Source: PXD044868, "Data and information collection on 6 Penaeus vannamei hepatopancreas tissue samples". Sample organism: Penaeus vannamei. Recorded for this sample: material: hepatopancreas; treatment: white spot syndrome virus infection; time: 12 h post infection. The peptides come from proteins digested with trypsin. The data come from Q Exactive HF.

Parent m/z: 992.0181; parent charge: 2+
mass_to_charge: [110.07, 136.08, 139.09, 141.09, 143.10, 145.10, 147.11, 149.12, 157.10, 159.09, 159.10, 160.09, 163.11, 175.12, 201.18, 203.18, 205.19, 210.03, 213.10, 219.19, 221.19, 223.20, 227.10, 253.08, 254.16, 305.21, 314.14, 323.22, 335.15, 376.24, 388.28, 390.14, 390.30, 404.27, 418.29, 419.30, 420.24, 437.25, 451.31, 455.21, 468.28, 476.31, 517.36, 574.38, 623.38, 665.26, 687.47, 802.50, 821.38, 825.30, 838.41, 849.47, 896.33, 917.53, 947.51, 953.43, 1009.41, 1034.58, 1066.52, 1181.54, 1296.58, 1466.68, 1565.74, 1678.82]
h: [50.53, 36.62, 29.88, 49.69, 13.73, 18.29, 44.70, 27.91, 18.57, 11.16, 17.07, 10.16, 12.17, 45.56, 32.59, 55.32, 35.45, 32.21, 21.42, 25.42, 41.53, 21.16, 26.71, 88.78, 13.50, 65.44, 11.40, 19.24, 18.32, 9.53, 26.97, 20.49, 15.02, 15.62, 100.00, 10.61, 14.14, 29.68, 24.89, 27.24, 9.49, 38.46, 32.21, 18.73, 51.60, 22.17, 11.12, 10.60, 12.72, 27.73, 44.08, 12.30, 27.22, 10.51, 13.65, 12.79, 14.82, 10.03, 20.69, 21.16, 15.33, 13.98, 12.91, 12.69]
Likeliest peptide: [iTRAQ8plex]-LVGLN[Deamidated]DLDQGSEYVR (confidence 99%)
Modified residues: an iTRAQ 8-plex tag on the N-terminus and deamidation on N5; Molecular formula: C79[13C]7H139N22[15N]O30; Theoretical neutral mass: 1982.0263 Da; Precursor mass error: -2.4 ppm; Matched intensity: 28%; Bonds covered: 10 of 14; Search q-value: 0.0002; Observed mass: 1982.022 Da
Marked peaks: 175.12 is y1 | 437.25 is y3 | 838.41 is y7 | 953.43 is y8 | 1066.52 is y9 | 1181.54 is y10 | 1296.58 is y11 | 1466.68 is y13 | 1565.74 is y14 | 418.29 is b1 | 517.36 is b2 | 574.38 is b3 | 687.47 is b4 | 802.50 is b5 | 917.53 is b6 | 821.38 is y7-NH3 | 390.30 is a1 | 136.08 is imm. Y